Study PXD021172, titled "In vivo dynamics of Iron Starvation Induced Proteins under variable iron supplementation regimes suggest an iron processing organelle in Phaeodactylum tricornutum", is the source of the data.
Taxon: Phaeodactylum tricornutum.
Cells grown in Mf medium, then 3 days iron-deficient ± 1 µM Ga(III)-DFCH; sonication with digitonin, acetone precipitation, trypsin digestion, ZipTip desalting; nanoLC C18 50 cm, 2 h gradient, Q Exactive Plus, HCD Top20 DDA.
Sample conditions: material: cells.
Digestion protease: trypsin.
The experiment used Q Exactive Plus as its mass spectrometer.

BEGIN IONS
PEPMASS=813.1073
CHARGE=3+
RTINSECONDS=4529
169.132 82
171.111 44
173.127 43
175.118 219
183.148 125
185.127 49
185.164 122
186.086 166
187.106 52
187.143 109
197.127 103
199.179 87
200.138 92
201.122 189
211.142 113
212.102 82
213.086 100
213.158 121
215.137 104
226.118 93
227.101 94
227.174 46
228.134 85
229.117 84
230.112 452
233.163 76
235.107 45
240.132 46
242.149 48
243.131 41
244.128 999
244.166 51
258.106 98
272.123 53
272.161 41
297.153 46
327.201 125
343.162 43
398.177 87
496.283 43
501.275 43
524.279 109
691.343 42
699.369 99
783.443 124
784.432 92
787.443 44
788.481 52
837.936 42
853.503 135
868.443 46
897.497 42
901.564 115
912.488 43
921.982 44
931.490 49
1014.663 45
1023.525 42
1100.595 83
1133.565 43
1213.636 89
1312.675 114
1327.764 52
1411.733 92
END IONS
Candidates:
* VLNMADGVLLVVDSVEGPKPQTR [fairly high]
PTMs: none | Molecular formula: C106H181N29O34S | Theoretical neutral mass: 2436.3046 Da | Error: -1.9 ppm | Matched intensity: 16% | Bond coverage: 9 of 22 | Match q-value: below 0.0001 | Organism: Phaeodactylum tricornutum | Measured neutral mass: 2436.300 Da | Stretches of unproven order: V1-L2, M4-D6, G7-L10, V12-V15, G17-K19, P20-T22
Peaks accounted for:
y1: 175.118
a2: 185.164
b2: 213.158
b3: 327.201
y4: 501.275
y7: 783.443
y17²⁺: 897.497
y8: 912.488
y12: 1312.675
y13: 1411.733